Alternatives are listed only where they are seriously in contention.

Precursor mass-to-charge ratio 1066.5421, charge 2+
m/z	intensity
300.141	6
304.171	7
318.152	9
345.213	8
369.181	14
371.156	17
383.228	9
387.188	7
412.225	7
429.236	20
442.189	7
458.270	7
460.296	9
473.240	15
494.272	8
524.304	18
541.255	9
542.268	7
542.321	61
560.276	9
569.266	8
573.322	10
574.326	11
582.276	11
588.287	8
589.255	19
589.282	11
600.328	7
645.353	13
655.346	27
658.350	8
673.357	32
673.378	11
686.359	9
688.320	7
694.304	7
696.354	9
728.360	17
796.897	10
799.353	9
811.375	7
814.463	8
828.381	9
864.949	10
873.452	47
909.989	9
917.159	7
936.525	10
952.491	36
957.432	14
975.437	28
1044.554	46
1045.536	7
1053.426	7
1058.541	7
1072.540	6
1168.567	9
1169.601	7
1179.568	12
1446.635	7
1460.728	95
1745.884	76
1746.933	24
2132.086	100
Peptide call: EVSAPDSAAFLGLTEADLTPK
Estimated confidence: high
Modifications: none
Chemical formula: C94H150N22O34
Calculated mass: 2131.0685 Da
Error: +0.5 ppm
Matched intensity: 40%
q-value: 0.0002
From protein: diguanylate cyclase (dgcA, A0A0H3CCZ8)
Residues: 30-50
Neutral mass: 2131.070 Da
Order not shown by the fragments: E1-V2, S3-A4, P5-A9, G12-A16, D17-L18, T19-K21
Matched peaks: 345.213 y3; 369.181 b4-H2O; 371.156 internal SAPD; 387.188 b4; 442.189 internal PDSAA; 573.322 y5; 828.381 b9; 864.949 y17-NH3++; 873.452 y17++; 952.491 y19++; 957.432 b10-H2O; 975.437 b10; 1044.554 y10; 1745.884 y17; 2132.086 precursor
Apparently also in the isolation window: SIDILMPALSPTM[Oxidation]EEGTLAK/2 at m/z 1067.04, with 429.236 b4; 542.321 b5; 673.357 b6; 1460.728 y14

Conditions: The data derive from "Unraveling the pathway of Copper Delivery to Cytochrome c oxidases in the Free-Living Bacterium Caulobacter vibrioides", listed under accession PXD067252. Sample organism: Caulobacter vibrioides NA1000. The sample: strain: NA1000; material: whole cells. The proteins underwent trypsin digestion. Analysis was carried out on timsTOF Pro.